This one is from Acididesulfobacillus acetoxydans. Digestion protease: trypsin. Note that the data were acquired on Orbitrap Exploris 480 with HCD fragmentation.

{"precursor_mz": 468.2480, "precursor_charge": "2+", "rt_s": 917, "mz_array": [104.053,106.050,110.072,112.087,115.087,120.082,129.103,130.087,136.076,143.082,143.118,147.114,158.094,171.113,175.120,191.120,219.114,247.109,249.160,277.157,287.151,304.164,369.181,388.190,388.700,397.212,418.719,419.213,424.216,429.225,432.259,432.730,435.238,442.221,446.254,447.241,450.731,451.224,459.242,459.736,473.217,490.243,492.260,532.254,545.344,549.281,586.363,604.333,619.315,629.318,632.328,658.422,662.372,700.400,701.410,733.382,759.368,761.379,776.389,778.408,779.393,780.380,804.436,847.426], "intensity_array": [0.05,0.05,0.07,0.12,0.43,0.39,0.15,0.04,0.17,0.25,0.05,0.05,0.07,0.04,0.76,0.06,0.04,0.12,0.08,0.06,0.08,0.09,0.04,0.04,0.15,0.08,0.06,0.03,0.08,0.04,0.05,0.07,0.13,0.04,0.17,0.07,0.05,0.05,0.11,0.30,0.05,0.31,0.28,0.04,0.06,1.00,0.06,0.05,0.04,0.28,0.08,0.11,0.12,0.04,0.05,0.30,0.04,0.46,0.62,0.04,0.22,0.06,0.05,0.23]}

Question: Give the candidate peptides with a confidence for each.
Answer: AAFRWER
Probability: 95%

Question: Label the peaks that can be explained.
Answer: 175.120 -> y(1), 304.164 -> y(2), 490.243 -> y(3), 397.212 -> y(5)++, 432.730 -> y(6)++, 143.082 -> b(2), 446.254 -> b(4), 632.328 -> b(5), 761.379 -> b(6), 158.094 -> y(1)-NH3, 473.217 -> y(3)-NH3, 629.318 -> y(4)-NH3, 776.389 -> y(5)-NH3, 388.700 -> y(5)-NH3++, 847.426 -> y(6)-NH3, 424.216 -> y(6)-NH3++, 429.225 -> b(4)-NH3, 115.087 -> a(2), 733.382 -> a(6), 459.242 -> precursor-H2O++, 459.736 -> precursor-NH3++, 191.120 -> int. AF-CO, 219.114 -> int. AF, 112.087 -> imm(R-NH3), 120.082 -> imm(F)

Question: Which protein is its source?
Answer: Adenylosuccinate lyase (DEACI_1631, A0A8S0W2T4), residues 52 to 58.

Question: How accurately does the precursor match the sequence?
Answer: Using the theoretical m/z of 468.2459, one obtains an error of +4.4 ppm.